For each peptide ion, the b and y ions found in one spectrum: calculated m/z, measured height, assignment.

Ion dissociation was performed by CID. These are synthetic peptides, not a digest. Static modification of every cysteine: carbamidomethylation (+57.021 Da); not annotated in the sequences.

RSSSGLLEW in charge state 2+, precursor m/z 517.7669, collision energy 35
830.437 / 1.00 <b8>; 701.394 / 0.44 <b7>; 205.097 / 0.36 <y1>
588.310 / 0.18 <b6>; 334.140 / 0.16 <y2>; 415.722 / 0.12 <b8++>
447.224 / 0.10 <y3>; 351.201 / 0.02 <b7++>; 418.204 / 0.01 <b4>
704.361 / 0.01 <y6>; 331.172 / 0.01 <b3>; 475.226 / 0.01 <b5>
617.329 / 0.01 <y5>; 791.393 / 0.01 <y7>; 244.140 / 0.01 <b2>
560.308 / 0.01 <y4>; 294.659 / 0.01 <b6++>

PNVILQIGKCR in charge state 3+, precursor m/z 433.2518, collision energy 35
543.826 / 1.00 <y9++>; 600.848 / 0.45 <y10++>; 494.292 / 0.39 <y8++>
520.266 / 0.26 <y4>; 437.750 / 0.22 <y7++>; 212.103 / 0.21 <b2>
633.350 / 0.14 <y5>; 311.171 / 0.11 <b3>; 424.255 / 0.10 <b4>
381.208 / 0.08 <y6++>; 665.398 / 0.07 <b6>; 317.179 / 0.06 <y5++>
537.340 / 0.04 <b5>; 260.637 / 0.04 <y4++>; 463.245 / 0.04 <y3>
335.150 / 0.04 <y2>; 761.409 / 0.03 <y6>; 874.493 / 0.03 <y7>
175.119 / 0.02 <y1>; 562.318 / 0.01 <b10++>; 987.577 / 0.01 <y8>
232.126 / 0.01 <y3++>; 778.482 / 0.01 <b7>; 168.078 / 0.01 <y2++>
482.303 / 0.01 <b9++>; 835.504 / 0.01 <b8>; 963.599 / 0.01 <b9>

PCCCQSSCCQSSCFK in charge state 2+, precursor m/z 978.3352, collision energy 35
1163.428 / 1.00 <y9>; 1250.460 / 0.84 <y10>; 1698.580 / 0.55 <y13>
1076.396 / 0.54 <y8>; 916.365 / 0.42 <y7>; 706.211 / 0.41 <b5>
756.334 / 0.35 <y6>; 1538.549 / 0.33 <y12>; 628.276 / 0.32 <y5>
793.243 / 0.30 <b6>; 1328.395 / 0.24 <b10>; 849.794 / 0.21 <y13++>
1662.489 / 0.15 <b13>; 1378.518 / 0.14 <y11>; 454.212 / 0.14 <y3>
418.121 / 0.13 <b3>; 1040.305 / 0.11 <b8>; 541.244 / 0.11 <y4>
625.734 / 0.10 <y10++>; 1415.427 / 0.09 <b11>; 880.275 / 0.08 <b7>
1809.558 / 0.07 <b14>; 578.152 / 0.07 <b4>; 582.218 / 0.03 <y9++>

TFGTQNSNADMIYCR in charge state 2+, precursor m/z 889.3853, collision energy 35
498.213 / 1.00 <y3>; 1243.519 / 0.47 <y10>; 1129.476 / 0.39 <y9>
611.297 / 0.38 <y4>; 742.337 / 0.35 <y5>; 765.327 / 0.35 <y13++>
857.364 / 0.35 <y6>; 1042.444 / 0.27 <y8>; 928.402 / 0.25 <y7>
1280.558 / 0.23 <b12>; 1036.433 / 0.14 <b10>; 335.150 / 0.14 <y2>
1371.578 / 0.10 <y11>; 736.816 / 0.07 <y12++>; 838.861 / 0.07 <y14++>
1529.647 / 0.07 <y13>; 1167.474 / 0.07 <b11>; 1443.621 / 0.06 <b13>
850.369 / 0.06 <b8>; 407.193 / 0.05 <b4>; 535.251 / 0.05 <b5>
921.406 / 0.05 <b9>; 686.293 / 0.05 <y11++>; 649.294 / 0.04 <b6>
736.326 / 0.04 <b7>; 1603.652 / 0.03 <b14>; 1472.626 / 0.03 <y12>
306.145 / 0.01 <b3>; 622.263 / 0.01 <y10++>; 464.704 / 0.01 <y7++>
249.123 / 0.01 <b2>; 565.242 / 0.01 <y9++>; 1676.716 / 0.01 <y14>

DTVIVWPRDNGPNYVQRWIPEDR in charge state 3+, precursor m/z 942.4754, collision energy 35
872.432 / 1.00 <y14++>; 1082.563 / 0.50 <b9>; 815.405 / 0.25 <y6>
815.410 / 0.25 <y13++>; 1255.638 / 0.21 <y20++>; 290.146 / 0.19 <y2>
516.241 / 0.16 <y4>; 863.931 / 0.12 <b15++>; 927.960 / 0.11 <b16++>
1099.564 / 0.11 <y8>; 967.536 / 0.09 <b8>; 1099.051 / 0.09 <b18++>
1006.011 / 0.07 <b17++>; 429.234 / 0.07 <b4>; 486.257 / 0.07 <y7++>
786.900 / 0.06 <y12++>; 1198.633 / 0.05 <y9>; 1196.606 / 0.05 <b10>
316.150 / 0.05 <b3>; 1204.119 / 0.05 <b20++>; 629.325 / 0.05 <y5>
681.352 / 0.04 <y10++>; 814.397 / 0.04 <b14++>; 528.303 / 0.03 <b5>
1007.996 / 0.03 <y16++>; 714.382 / 0.03 <b6>; 1149.562 / 0.03 <y18++>
811.435 / 0.03 <b7>; 484.272 / 0.03 <b8++>; 929.945 / 0.03 <y15++>
1253.627 / 0.03 <b11>; 971.506 / 0.02 <y7>; 1056.522 / 0.02 <y17++>
1726.855 / 0.02 <b15>; 675.844 / 0.02 <b12++>; 1464.723 / 0.02 <b13>
738.373 / 0.01 <y11++>; 1572.792 / 0.01 <y12>; 541.785 / 0.01 <b9++>
732.865 / 0.01 <b13++>; 550.286 / 0.01 <y8++>; 627.317 / 0.01 <b11++>
1627.786 / 0.01 <b14>; 1350.680 / 0.01 <b12>; 1629.813 / 0.01 <y13>
1355.696 / 0.01 <y22++>; 315.166 / 0.01 <y5++>; 1361.696 / 0.01 <y10>
408.206 / 0.01 <y6++>; 419.188 / 0.01 <y3>; 1854.913 / 0.01 <b16>
1475.739 / 0.01 <y11>; 1743.856 / 0.01 <y14>; 1858.883 / 0.01 <y15>

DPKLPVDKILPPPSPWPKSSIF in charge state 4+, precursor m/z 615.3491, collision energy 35
765.414 / 1.00 <b7>; 749.436 / 0.40 <y20+++>; 749.437 / 0.40 <b14++>
481.261 / 0.19 <y8++>; 678.382 / 0.15 <y6>; 560.342 / 0.09 <b10++>
499.961 / 0.09 <b14+++>; 891.003 / 0.07 <b16++>; 726.898 / 0.07 <y13++>
727.409 / 0.07 <b20+++>; 438.599 / 0.04 <b12+++>; 961.514 / 0.04 <y8>
406.248 / 0.04 <b11+++>; 565.327 / 0.04 <y15+++>; 864.461 / 0.04 <y7>
339.695 / 0.03 <y6++>; 594.338 / 0.03 <b16+++>; 551.319 / 0.03 <b5>
470.950 / 0.02 <b13+++>; 503.800 / 0.02 <b9++>; 532.312 / 0.02 <b15+++>
603.670 / 0.02 <y16+++>; 657.395 / 0.01 <b12++>; 573.303 / 0.01 <y10++>
454.266 / 0.01 <b4>; 650.387 / 0.01 <b6>; 670.356 / 0.01 <y12++>
705.921 / 0.01 <b13++>; 783.440 / 0.01 <y14++>; 797.964 / 0.01 <b15++>
581.329 / 0.01 <y5>; 447.258 / 0.01 <b8++>; 524.777 / 0.01 <y9++>
1119.677 / 0.01 <b10>; 341.182 / 0.01 <b3>; 893.509 / 0.01 <b8>
1048.546 / 0.01 <y9>; 279.170 / 0.01 <y2>; 781.787 / 0.01 <y21+++>
669.387 / 0.01 <b18+++>; 636.693 / 0.01 <y17+++>; 608.869 / 0.01 <b11++>
1145.599 / 0.01 <y10>; 453.234 / 0.01 <y4>; 939.530 / 0.01 <b17++>
325.697 / 0.01 <b6++>; 213.087 / 0.01 <b2>; 698.398 / 0.01 <b19+++>
626.689 / 0.01 <b17+++>; 847.487 / 0.01 <y15++>; 383.211 / 0.01 <b7++>
1003.577 / 0.01 <b18++>; 1059.604 / 0.01 <y19++>; 276.163 / 0.01 <b5++>
1006.593 / 0.01 <b9>; 621.830 / 0.01 <y11++>; 366.202 / 0.01 <y3>
954.535 / 0.01 <y17++>; 336.203 / 0.01 <b9+++>; 1216.730 / 0.01 <b11>
298.508 / 0.01 <b8+++>; 291.168 / 0.01 <y5++>; 1123.651 / 0.01 <y20++>
1339.704 / 0.01 <y12>; 1313.783 / 0.01 <b12>

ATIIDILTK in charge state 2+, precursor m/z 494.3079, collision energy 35
408.265 / 1.00 <y7++>; 815.524 / 0.95 <y7>; 702.440 / 0.92 <y6>
589.356 / 0.45 <y5>; 399.260 / 0.32 <b4>; 173.092 / 0.22 <b2>
248.160 / 0.18 <y2>; 474.329 / 0.17 <y4>; 740.455 / 0.17 <b7>
458.789 / 0.15 <y8++>; 841.503 / 0.11 <b8>; 286.176 / 0.08 <b3>
361.245 / 0.05 <y3>; 514.287 / 0.05 <b5>; 627.371 / 0.04 <b6>
147.113 / 0.03 <y1>; 916.571 / 0.01 <y8>; 237.668 / 0.01 <y4++>

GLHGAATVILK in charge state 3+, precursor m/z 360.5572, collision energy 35
373.281 / 1.00 <y3>; 472.349 / 0.33 <y4>; 260.197 / 0.24 <y2>
236.678 / 0.23 <y4++>; 287.202 / 0.23 <y5++>; 608.315 / 0.16 <b7>
507.267 / 0.15 <b6>; 304.661 / 0.14 <b7++>; 410.737 / 0.13 <b9++>
147.113 / 0.10 <y1>; 187.144 / 0.10 <y3++>; 322.721 / 0.09 <y6++>
573.397 / 0.09 <y5>; 254.137 / 0.09 <b6++>; 467.279 / 0.08 <b10++>
707.383 / 0.07 <b8>; 308.172 / 0.06 <b3>; 183.100 / 0.06 <b4++>
436.230 / 0.05 <b5>; 455.279 / 0.04 <y9++>; 511.821 / 0.04 <y10++>
171.113 / 0.04 <b2>; 354.195 / 0.04 <b8++>; 218.619 / 0.03 <b5++>
644.434 / 0.01 <y6>; 820.468 / 0.01 <b9>; 365.193 / 0.01 <b4>
154.589 / 0.01 <b3++>; 772.493 / 0.01 <y8>

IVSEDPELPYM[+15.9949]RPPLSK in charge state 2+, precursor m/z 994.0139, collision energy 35
722.387 / 1.00 <y12++>; 1104.587 / 0.86 <y9>; 1443.766 / 0.32 <y12>
883.441 / 0.27 <b8>; 887.938 / 0.19 <y15++>; 1217.671 / 0.14 <y10>
770.357 / 0.10 <b7>; 544.261 / 0.10 <b5>; 779.900 / 0.10 <y13++>
1446.693 / 0.09 <b12>; 609.339 / 0.08 <y10++>; 697.436 / 0.08 <y6>
541.334 / 0.08 <y5>; 844.422 / 0.06 <y14++>; 844.471 / 0.06 <y7>
552.797 / 0.05 <y9++>; 920.961 / 0.04 <b16++>; 937.472 / 0.04 <y16++>
723.850 / 0.03 <b12++>; 1007.534 / 0.02 <y8>; 877.445 / 0.02 <b15++>
1558.793 / 0.02 <y13>; 1290.592 / 0.02 <b11>; 1346.714 / 0.02 <y11>
1753.883 / 0.02 <b15>; 1774.868 / 0.01 <y15>; 1143.557 / 0.01 <b10>
641.314 / 0.01 <b6>; 772.377 / 0.01 <b13++>; 444.282 / 0.01 <y4>
673.860 / 0.01 <y11++>; 980.494 / 0.01 <b9>; 300.192 / 0.01 <b3>
1840.915 / 0.01 <b16>; 429.234 / 0.01 <b4>; 1543.746 / 0.01 <b13>
504.271 / 0.01 <y8++>; 1687.836 / 0.01 <y14>; 347.229 / 0.01 <y3>
1640.799 / 0.01 <b14>

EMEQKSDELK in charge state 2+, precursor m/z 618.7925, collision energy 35
591.298 / 1.00 <y5>; 554.271 / 0.71 <y9++>; 504.266 / 0.69 <y4>
260.197 / 0.39 <y2>; 1090.472 / 0.31 <b9>; 977.388 / 0.28 <b8>
719.393 / 0.26 <y6>; 847.452 / 0.26 <y7>; 848.345 / 0.26 <b7>
545.740 / 0.24 <b9++>; 488.751 / 0.23 <y8++>; 489.198 / 0.23 <b8++>
389.239 / 0.20 <y3>; 976.495 / 0.20 <y8>; 518.192 / 0.18 <b4>
261.090 / 0.11 <b2>; 360.200 / 0.11 <y6++>; 296.153 / 0.10 <y5++>
733.319 / 0.07 <b6>; 367.163 / 0.06 <b6++>; 1107.535 / 0.06 <y9>
390.133 / 0.04 <b3>